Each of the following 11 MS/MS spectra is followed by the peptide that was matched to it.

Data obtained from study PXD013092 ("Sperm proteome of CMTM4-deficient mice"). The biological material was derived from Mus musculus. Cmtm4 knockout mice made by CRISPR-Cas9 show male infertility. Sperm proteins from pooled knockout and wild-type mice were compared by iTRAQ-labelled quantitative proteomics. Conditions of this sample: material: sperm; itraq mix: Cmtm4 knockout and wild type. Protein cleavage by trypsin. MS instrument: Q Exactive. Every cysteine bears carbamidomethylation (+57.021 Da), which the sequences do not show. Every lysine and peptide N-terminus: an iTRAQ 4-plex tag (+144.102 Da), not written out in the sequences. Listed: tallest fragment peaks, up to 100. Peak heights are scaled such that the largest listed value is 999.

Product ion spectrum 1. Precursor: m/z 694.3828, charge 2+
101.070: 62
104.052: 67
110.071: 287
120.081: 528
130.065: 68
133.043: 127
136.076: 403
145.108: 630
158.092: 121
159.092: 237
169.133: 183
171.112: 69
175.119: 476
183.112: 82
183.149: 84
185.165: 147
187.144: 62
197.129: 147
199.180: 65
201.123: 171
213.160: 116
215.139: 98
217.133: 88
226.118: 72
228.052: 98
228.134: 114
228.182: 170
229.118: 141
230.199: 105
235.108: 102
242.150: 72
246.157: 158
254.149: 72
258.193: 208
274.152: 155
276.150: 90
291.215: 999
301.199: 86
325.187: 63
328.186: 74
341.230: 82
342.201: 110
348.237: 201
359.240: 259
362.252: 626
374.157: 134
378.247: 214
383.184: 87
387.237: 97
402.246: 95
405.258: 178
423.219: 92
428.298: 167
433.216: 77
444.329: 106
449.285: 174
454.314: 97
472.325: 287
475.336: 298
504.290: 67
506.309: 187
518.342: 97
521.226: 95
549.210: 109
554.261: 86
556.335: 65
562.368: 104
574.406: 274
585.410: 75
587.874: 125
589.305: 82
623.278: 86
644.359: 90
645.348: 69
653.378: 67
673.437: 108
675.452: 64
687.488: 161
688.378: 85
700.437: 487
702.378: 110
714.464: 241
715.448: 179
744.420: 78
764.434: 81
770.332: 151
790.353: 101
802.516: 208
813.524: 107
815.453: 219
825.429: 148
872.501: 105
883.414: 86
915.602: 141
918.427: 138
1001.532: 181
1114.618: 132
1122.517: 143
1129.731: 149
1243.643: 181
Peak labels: 145.108 = cleaved tag, 158.092 = y1-NH3, 159.092 = imm. W, 175.119 = y1, 246.157 = a1, 274.152 = b1, 359.240 = a2, 387.237 = b2, 644.359 = b4, 645.348 = y5, 744.420 = y6, 815.453 = y7, 1001.532 = y8, 1114.618 = y9
ID: ELWAVLNGWR - very likely, 90%

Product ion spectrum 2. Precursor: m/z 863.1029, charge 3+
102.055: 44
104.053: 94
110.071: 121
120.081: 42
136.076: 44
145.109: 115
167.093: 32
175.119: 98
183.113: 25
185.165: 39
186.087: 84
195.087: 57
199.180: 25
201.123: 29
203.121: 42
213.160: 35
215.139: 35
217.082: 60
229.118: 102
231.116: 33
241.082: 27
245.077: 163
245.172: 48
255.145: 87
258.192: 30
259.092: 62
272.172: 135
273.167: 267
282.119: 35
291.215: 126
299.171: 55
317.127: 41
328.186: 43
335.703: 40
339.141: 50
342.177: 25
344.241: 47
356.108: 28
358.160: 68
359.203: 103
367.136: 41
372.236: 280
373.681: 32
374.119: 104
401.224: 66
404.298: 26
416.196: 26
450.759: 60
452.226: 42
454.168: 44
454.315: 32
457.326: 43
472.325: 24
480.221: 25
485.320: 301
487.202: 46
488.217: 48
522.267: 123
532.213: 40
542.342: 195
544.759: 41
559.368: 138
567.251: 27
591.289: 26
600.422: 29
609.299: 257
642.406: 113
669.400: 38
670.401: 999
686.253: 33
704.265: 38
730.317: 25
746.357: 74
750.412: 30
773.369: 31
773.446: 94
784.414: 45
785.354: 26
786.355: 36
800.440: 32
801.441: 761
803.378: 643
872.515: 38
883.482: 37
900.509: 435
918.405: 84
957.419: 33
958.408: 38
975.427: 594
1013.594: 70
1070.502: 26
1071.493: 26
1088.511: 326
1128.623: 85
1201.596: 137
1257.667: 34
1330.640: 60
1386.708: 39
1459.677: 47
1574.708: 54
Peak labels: 102.055 = imm. E, 104.053 = imm. M, 110.071 = imm. H, 136.076 = imm. Y, 145.109 = cleaved tag, 167.093 = int(GH-CO), 175.119 = y1, 185.165 = int(VL-CO), 186.087 = int(GQ), 195.087 = int(GH), 201.123 = int(ID-CO), 203.121 = int(MV-CO), 213.160 = int(VL), 217.082 = int(DE-CO), 229.118 = int(ID), 231.116 = int(MV), 241.082 = int(EE-H2O), 245.077 = int(DE), 245.172 = a1, 255.145 = y2-NH3, 259.092 = int(EE), 272.172 = y2, 273.167 = b1, 282.119 = int(GHS), 299.171 = int(LGQ), 317.127 = int(GQM), 328.186 = int(VID), 342.177 = y3-NH3, 344.241 = a2, 356.108 = int(DEE-H2O), 358.160 = int(IDE), 359.203 = y3, 367.136 = int(GDGH), 372.236 = b2, 373.681 = y6++, 374.119 = int(DEE), 416.196 = int(GQMV), 457.326 = a3, 485.320 = b3, 487.202 = int(IDEE), 488.217 = y9++, 522.267 = y4, 542.342 = b4, 544.759 = y10++, 591.289 = y5-H2O, 609.299 = y5, 642.406 = a5, 670.401 = b5, 746.357 = y6, 773.446 = a6, 784.414 = b6-NH3, 786.355 = y7-NH3, 801.441 = b6, 803.378 = y7, 872.515 = a7, 883.482 = b7-NH3, 900.509 = b7, 918.405 = y8, 957.419 = y9-H2O, 958.408 = y9-NH3, 975.427 = y9, 1013.594 = b8, 1070.502 = y10-H2O, 1071.493 = y10-NH3, 1088.511 = y10, 1128.623 = b9, 1201.596 = y11, 1257.667 = b10, 1330.640 = y12, 1386.708 = b11, 1459.677 = y13, 1574.708 = y14
ID: QVLGQMVIDEELLGDGHSYSPR - near certain, 99%

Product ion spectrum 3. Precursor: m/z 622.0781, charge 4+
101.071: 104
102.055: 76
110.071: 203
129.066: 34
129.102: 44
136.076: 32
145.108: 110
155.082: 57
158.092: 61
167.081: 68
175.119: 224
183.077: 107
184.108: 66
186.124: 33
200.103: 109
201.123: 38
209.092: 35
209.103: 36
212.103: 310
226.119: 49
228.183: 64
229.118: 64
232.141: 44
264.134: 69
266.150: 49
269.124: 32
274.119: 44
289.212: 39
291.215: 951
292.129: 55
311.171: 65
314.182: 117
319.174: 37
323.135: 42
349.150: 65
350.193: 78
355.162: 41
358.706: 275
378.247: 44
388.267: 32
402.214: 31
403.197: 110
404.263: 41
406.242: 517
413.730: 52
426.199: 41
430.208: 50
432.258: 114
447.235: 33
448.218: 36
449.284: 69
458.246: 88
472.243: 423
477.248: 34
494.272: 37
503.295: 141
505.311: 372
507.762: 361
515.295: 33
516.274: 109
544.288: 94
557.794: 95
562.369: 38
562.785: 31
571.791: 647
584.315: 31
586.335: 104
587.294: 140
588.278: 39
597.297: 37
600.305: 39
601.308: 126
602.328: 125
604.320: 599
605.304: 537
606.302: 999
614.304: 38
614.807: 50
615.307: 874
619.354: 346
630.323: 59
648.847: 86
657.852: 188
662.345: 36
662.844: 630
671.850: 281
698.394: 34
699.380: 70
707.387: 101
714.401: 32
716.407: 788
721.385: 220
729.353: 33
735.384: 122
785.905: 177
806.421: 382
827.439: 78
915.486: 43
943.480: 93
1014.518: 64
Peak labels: 101.071 = imm. Q, 102.055 = imm. E, 110.071 = imm. H, 145.108 = cleaved tag, 184.108 = int(PN-CO), 200.103 = int(AQ), 201.123 = int(SL), 209.103 = int(AH), 212.103 = int(PN), 226.119 = int(QP), 229.118 = int(VE), 232.141 = b1, 291.215 = y1, 311.171 = int(PNV), 319.174 = b2, 350.193 = y5-NH3++, 358.706 = y5++, 404.263 = a3, 406.242 = y2, 413.730 = y6-H2O++, 426.199 = int(EAQP), 432.258 = b3, 472.243 = b8++, 503.295 = b4, 505.311 = y3, 507.762 = b9++, 562.785 = b10-H2O++, 571.791 = b10++, 584.315 = y15+++, 586.335 = b5-H2O, 602.328 = y4-NH3, 606.302 = b11-H2O++, 615.307 = b11++, 619.354 = y4, 662.844 = b12-H2O++, 671.850 = b12++, 698.394 = y5-H2O, 699.380 = y5-NH3, 707.387 = a6, 716.407 = y5, 721.385 = b13++, 735.384 = b6, 785.905 = b14++, 806.421 = b7, 827.439 = y6-NH3, 915.486 = a8, 943.480 = b8, 1014.518 = b9
ID: SSLATMAHAQSLVEAQPNVDK - near certain, 99%

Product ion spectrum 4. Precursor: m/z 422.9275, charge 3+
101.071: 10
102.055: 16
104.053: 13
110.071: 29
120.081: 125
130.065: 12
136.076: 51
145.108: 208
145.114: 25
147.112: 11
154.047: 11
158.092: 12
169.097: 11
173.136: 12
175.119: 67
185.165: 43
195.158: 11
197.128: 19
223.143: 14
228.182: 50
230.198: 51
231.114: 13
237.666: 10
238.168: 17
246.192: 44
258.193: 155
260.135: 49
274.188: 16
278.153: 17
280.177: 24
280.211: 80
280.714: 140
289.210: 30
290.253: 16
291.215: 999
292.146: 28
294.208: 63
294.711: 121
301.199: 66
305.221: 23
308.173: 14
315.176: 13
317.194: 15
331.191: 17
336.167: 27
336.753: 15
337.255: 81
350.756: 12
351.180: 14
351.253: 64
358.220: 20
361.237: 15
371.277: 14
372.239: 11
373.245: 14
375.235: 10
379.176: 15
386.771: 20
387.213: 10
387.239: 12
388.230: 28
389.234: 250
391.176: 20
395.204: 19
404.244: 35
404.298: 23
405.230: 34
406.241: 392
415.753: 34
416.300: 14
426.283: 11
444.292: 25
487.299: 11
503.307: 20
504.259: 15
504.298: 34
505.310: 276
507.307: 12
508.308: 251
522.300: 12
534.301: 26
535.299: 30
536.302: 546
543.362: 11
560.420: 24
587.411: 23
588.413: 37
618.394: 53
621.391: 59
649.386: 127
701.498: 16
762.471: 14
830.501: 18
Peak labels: 104.053 = imm. M, 120.081 = imm. F, 145.108 = cleaved tag, 230.198 = a1, 258.193 = b1, 274.188 = y1-NH3, 291.215 = y1, 361.237 = a2, 388.230 = y2-H2O, 389.234 = b2, 406.241 = y2, 487.299 = y3-H2O, 505.310 = y3, 508.308 = a3, 536.302 = b3, 618.394 = y4, 621.391 = a4, 649.386 = b4, 762.471 = b5
ID: IMFLLVDK - near certain, 99%

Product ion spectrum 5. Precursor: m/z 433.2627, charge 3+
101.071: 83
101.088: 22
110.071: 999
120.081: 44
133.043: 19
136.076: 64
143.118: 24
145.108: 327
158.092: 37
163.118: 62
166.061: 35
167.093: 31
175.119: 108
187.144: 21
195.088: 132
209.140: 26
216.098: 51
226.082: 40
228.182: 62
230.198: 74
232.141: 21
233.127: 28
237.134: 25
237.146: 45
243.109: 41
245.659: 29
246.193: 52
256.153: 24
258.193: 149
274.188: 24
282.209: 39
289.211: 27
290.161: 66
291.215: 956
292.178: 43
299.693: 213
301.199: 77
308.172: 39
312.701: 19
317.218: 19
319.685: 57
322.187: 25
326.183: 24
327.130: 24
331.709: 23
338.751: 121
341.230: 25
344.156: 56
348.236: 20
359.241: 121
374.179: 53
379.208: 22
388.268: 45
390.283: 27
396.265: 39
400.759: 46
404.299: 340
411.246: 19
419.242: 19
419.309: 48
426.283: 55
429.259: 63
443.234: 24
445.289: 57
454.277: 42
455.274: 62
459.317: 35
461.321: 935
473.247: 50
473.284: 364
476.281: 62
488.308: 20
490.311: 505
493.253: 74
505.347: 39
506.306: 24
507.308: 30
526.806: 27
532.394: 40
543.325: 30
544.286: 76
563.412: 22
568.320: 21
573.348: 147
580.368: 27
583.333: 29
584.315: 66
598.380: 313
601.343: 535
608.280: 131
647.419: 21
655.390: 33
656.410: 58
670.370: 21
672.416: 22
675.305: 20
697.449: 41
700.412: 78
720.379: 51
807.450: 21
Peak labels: 101.071 = imm. Q, 110.071 = imm. H, 145.108 = cleaved tag, 167.093 = int(HG-CO), 195.088 = int(HG), 209.140 = int(VH-CO), 216.098 = int(TN), 230.198 = a1, 237.134 = int(VH), 243.109 = int(NQ), 258.193 = b1, 274.188 = y1-NH3, 291.215 = y1, 299.693 = y4++, 308.172 = int(HGL), 341.230 = b2-H2O, 344.156 = int(TNQ), 359.241 = b2, 404.299 = y2, 419.242 = b6++, 445.289 = a3, 455.274 = b3-H2O, 461.321 = y3, 473.284 = b3, 573.348 = a4, 580.368 = y4-H2O, 583.333 = b4-H2O, 584.315 = b4-NH3, 598.380 = y4, 601.343 = b4, 672.416 = a5, 697.449 = y5, 700.412 = b5
ID: ITNQVHGLK - very likely, 90%

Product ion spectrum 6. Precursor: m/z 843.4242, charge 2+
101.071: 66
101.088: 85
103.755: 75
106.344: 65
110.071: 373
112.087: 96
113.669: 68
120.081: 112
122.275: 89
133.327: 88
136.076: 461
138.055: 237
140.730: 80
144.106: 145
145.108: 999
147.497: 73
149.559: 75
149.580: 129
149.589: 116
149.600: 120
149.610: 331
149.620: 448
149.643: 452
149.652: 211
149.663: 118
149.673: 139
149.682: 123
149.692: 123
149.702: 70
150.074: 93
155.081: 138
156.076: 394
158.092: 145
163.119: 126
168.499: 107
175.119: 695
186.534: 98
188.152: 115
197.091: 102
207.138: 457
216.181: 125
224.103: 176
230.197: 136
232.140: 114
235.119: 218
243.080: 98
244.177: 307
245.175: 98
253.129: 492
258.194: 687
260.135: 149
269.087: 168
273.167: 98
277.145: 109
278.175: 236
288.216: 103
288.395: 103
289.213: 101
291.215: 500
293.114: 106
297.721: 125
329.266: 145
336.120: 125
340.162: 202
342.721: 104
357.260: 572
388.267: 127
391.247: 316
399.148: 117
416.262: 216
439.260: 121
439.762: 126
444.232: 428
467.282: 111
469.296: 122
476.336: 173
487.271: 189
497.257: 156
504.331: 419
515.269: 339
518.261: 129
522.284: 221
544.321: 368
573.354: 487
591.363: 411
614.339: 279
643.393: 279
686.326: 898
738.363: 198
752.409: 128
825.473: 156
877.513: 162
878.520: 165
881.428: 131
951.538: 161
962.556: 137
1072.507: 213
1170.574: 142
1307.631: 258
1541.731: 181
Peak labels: 101.071 = imm. Q, 112.087 = imm. R-NH3, 136.076 = imm. Y, 145.108 = cleaved tag, 158.092 = y1-NH3, 175.119 = y1, 232.140 = y2, 245.175 = a1, 273.167 = b1, 444.232 = b3, 487.271 = a4, 497.257 = b4-H2O, 515.269 = b4, 614.339 = b5, 686.326 = y5, 1072.507 = y9
ID: QGNAVTLGDYYQGR - near certain, 99%

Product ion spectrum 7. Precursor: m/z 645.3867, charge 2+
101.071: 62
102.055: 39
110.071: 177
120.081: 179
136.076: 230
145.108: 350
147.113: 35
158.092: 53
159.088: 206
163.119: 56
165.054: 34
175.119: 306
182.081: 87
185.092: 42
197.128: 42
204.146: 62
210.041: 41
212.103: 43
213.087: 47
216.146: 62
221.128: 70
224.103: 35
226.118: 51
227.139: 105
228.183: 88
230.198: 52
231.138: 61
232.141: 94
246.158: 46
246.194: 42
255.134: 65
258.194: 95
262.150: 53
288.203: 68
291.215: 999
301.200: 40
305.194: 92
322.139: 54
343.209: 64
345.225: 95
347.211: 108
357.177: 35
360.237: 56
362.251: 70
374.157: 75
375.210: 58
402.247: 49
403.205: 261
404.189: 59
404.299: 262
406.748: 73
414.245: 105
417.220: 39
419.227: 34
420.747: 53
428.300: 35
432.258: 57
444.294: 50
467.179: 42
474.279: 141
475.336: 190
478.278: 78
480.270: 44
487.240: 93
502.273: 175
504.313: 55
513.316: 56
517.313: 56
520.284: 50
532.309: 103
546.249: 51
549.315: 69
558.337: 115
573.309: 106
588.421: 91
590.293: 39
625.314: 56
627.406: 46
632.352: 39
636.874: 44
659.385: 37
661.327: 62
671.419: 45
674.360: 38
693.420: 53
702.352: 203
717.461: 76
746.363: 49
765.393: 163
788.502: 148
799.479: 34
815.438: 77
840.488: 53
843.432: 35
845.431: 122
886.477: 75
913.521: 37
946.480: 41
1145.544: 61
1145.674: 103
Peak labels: 102.055 = imm. E, 145.108 = cleaved tag, 204.146 = a1, 232.141 = b1, 291.215 = y1, 375.210 = a3, 403.205 = b3, 404.299 = y2, 444.294 = y7++, 474.279 = a4, 475.336 = y3, 502.273 = b4, 573.309 = b5, 588.421 = y4, 636.874 = prec-NH3++, 674.360 = a6, 702.352 = b6, 717.461 = y5, 788.502 = y6, 815.438 = b7, 886.477 = b8
ID: SGNVAELALK - near certain, 99%

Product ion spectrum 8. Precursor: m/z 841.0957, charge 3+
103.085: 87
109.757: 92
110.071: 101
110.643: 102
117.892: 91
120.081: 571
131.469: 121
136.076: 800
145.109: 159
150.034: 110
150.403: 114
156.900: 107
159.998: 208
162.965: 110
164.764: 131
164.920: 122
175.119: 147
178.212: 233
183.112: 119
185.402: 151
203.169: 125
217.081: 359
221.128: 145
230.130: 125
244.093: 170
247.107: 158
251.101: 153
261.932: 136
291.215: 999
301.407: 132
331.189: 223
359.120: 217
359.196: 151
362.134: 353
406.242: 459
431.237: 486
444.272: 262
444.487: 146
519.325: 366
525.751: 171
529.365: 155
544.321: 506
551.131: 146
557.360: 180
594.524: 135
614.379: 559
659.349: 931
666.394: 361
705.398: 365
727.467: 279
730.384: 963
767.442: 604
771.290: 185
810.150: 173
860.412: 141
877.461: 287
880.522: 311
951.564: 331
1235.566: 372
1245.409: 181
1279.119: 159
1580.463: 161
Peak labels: 120.081 = imm. F, 136.076 = imm. Y, 145.109 = cleaved tag, 244.093 = int(DGA), 291.215 = y1, 359.120 = int(DGAD), 406.242 = y2, 431.237 = b3, 519.325 = y3, 544.321 = b4, 659.349 = b5, 666.394 = y4, 730.384 = b6, 767.442 = y5, 877.461 = b7, 880.522 = y6, 951.564 = y7, 1235.566 = b11
ID: SQALDAFDGADYTAAITFLDK - near certain, 99%

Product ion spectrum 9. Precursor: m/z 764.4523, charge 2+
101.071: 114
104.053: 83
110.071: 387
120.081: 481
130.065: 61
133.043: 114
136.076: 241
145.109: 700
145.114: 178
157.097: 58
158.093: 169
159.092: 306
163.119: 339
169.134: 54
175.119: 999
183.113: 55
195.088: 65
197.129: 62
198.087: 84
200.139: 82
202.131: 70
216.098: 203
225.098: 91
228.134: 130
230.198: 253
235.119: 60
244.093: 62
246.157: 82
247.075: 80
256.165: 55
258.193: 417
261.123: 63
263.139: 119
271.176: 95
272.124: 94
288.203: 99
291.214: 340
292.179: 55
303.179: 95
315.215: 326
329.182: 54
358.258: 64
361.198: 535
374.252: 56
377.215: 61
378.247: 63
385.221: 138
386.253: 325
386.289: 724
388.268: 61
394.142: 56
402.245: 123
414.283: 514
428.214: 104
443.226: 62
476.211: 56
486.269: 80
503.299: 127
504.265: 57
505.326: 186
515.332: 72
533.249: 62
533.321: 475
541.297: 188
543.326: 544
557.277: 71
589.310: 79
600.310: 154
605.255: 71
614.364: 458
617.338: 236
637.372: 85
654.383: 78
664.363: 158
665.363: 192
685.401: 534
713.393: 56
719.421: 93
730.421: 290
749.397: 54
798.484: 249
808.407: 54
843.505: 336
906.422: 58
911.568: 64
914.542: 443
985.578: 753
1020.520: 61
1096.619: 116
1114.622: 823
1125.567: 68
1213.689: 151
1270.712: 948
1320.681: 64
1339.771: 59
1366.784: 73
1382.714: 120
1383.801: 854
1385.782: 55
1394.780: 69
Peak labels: 145.109 = cleaved tag, 157.097 = int(GV), 158.093 = y1-NH3, 175.119 = y1, 198.087 = int(NT-H2O), 200.139 = int(IN-CO), 216.098 = int(NT), 228.134 = int(IN), 230.198 = a1, 256.165 = int(AAL), 258.193 = b1, 271.176 = y2-NH3, 272.124 = int(EAA), 288.203 = y2, 315.215 = b2, 329.182 = int(INT), 385.221 = y3-NH3, 386.289 = a3, 402.245 = y3, 414.283 = b3, 443.226 = int(INTN), 486.269 = y4-NH3, 503.299 = y4, 515.332 = a4, 543.326 = b4, 600.310 = y5-NH3, 614.364 = b5, 617.338 = y5, 685.401 = b6, 713.393 = y6-NH3, 730.421 = y6, 798.484 = b7, 843.505 = y7, 911.568 = b8, 914.542 = y8, 985.578 = y9, 1096.619 = y10-H2O, 1114.622 = y10, 1213.689 = y11, 1270.712 = y12
ID: LGVEAALINTNLR - near certain, 99%

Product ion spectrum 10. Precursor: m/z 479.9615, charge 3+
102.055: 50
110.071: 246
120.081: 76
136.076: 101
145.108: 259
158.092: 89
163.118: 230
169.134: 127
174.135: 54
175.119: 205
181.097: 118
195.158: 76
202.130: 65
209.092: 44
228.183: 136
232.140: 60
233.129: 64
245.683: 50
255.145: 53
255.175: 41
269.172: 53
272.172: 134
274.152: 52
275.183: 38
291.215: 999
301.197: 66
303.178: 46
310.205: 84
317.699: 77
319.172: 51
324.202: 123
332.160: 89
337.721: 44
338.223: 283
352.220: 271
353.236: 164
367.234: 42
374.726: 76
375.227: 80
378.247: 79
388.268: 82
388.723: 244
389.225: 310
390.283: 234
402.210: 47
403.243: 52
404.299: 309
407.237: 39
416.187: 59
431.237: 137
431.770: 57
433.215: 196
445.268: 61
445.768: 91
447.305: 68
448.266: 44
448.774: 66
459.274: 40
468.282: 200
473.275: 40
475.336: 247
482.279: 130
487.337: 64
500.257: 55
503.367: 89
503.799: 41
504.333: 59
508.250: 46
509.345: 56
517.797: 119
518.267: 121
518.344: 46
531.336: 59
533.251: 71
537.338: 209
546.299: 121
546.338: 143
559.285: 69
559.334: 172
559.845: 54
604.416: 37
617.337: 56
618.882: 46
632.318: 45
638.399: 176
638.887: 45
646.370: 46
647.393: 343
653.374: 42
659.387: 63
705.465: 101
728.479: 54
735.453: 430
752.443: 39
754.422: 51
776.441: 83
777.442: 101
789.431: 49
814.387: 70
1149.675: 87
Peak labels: 136.076 = imm. Y, 145.108 = cleaved tag, 174.135 = a1, 202.130 = b1, 275.183 = a2, 291.215 = y1, 303.178 = b2, 332.160 = int(PYA), 352.220 = b4++, 403.243 = a3, 404.299 = y2, 431.237 = b3, 473.275 = b6-H2O++, 475.336 = y3, 482.279 = b6++, 504.333 = y6++, 517.797 = b7++, 559.845 = y7-NH3++, 618.882 = y8++, 638.399 = y4, 735.453 = y5
ID: GTQKPYALK - near certain, 99%

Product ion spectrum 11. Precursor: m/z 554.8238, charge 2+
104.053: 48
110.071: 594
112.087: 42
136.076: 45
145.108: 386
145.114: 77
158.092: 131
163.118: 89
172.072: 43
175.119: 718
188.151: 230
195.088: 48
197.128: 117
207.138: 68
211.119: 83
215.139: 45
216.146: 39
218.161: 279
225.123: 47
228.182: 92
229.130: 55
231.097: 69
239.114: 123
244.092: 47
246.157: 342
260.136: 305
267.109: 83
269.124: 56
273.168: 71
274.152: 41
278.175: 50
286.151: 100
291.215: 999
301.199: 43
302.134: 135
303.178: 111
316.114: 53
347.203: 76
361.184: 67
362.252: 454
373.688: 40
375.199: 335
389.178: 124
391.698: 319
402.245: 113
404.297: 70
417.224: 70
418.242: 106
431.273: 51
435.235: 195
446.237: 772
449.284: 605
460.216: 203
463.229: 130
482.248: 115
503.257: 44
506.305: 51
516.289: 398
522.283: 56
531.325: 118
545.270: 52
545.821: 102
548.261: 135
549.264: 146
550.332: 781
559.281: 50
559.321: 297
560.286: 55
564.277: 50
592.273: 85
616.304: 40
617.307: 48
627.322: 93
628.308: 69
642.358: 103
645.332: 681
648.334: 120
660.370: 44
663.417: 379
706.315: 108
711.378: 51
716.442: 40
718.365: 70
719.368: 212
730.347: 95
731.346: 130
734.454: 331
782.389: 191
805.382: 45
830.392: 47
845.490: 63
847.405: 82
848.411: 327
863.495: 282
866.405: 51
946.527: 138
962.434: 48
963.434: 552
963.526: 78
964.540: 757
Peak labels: 145.108 = cleaved tag, 218.161 = a1, 246.157 = b1, 291.215 = y1, 347.203 = a2, 362.252 = y2, 375.199 = b2, 418.242 = a3, 431.273 = y3-H2O, 446.237 = b3, 449.284 = y3, 531.325 = a4, 545.821 = prec-H2O++, 550.332 = y4, 559.321 = b4, 642.358 = b5-H2O, 660.370 = b5, 663.417 = y5, 716.442 = y6-H2O, 734.454 = y6, 845.490 = y7-H2O, 863.495 = y7
ID: TEALTSAK - near certain, 99%